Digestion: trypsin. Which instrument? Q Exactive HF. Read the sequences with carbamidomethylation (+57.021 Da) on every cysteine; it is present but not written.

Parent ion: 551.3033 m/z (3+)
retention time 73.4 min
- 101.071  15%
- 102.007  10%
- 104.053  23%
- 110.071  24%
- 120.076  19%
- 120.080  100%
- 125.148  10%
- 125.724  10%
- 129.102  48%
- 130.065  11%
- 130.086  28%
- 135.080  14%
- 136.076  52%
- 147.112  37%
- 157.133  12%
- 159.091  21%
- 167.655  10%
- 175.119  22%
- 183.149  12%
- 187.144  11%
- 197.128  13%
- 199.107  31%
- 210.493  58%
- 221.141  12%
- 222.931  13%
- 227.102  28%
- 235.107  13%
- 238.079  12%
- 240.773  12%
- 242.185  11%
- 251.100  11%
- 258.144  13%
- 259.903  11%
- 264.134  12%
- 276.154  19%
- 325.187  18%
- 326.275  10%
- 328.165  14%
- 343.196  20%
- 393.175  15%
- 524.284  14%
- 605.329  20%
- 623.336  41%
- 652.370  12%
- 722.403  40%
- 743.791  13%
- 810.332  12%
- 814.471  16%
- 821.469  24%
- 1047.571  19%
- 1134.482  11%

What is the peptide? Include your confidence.
ITQYVPEVVSFIEK
Reliability: secure

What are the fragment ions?
y1 (147.112); y2 (276.154); y5 (623.336); y6 (722.403); y7 (821.469); y9 (1047.571); y9++ (524.284); b3 (343.196); b5 (605.329); y1-H2O (129.102); y1-NH3 (130.086); y2-H2O (258.144); y2-NH3++ (130.065); b2-H2O (197.128); b3-H2O (325.187); a2 (187.144); internal-PE-CO (199.107); internal-PE (227.102); internal-SF (235.107); internal-TQY (393.175); Imm-Q (101.071); Imm-F (120.080); Imm-Y (136.076)

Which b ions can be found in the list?
b3 and b5.

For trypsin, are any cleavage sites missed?
No missed sites.

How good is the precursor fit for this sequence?
Calc. m/z 551.3029, error +0.7 ppm.

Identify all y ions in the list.
y1, y2, y5, y6, y7 and y9.